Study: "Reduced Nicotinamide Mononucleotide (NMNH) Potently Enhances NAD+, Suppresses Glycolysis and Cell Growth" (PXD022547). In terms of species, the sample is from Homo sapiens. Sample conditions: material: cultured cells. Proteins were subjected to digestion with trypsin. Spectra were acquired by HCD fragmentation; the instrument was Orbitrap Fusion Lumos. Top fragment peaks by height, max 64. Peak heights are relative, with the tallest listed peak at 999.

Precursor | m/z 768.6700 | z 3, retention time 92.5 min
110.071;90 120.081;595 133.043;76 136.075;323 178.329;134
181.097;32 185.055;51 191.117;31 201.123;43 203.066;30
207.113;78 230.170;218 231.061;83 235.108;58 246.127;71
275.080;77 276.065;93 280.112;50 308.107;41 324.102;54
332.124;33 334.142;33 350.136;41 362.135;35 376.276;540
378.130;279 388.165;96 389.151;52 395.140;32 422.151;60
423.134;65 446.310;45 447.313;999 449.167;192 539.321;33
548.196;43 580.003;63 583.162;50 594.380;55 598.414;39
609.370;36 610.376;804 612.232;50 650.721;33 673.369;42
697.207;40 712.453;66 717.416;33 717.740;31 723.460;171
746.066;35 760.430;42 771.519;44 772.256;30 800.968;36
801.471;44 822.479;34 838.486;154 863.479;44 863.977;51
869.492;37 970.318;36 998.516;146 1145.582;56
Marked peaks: 376.276 = y1, 447.313 = y2, 610.376 = y3, 723.460 = y4, 838.486 = y5, 998.516 = y6, 1145.582 = y7, 231.061 = b2, 378.130 = b3, 449.167 = b4, 612.232 = b5, 772.256 = b6, 203.066 = a2, 350.136 = a3, 207.113 = int AY-CO, 235.108 = int AY, 275.080 = int NC[Carbamidomethyl], 276.065 = int C[Carbamidomethyl]D, 280.112 = int C[Carbamidomethyl]F-CO, 308.107 = int C[Carbamidomethyl]F, 324.102 = int YC[Carbamidomethyl], 334.142 = int DFA, 388.165 = int C[Carbamidomethyl]LN, 389.151 = int C[Carbamidomethyl]DL, 395.140 = int AYC[Carbamidomethyl], 422.151 = int NC[Carbamidomethyl]F, 423.134 = int FC[Carbamidomethyl]D, 548.196 = int C[Carbamidomethyl]LNC[Carbamidomethyl], 583.162 = int C[Carbamidomethyl]FC[Carbamidomethyl]D, 120.081 = imm F, 133.043 = imm C(cam), 136.075 = imm Y, 230.170 = tag ion
ID: DDFAYC[Carbamidomethyl]LNC[Carbamidomethyl]FC[Carbamidomethyl]DLYAK[TMT6plex]
Probability: 99%
Monoisotopic mass: 2302.9900 Da
Explained intensity: 80%
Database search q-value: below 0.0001
Protein: Four and a half LIM domains protein 2 (FHL2, Q14192)
Taxon: Homo sapiens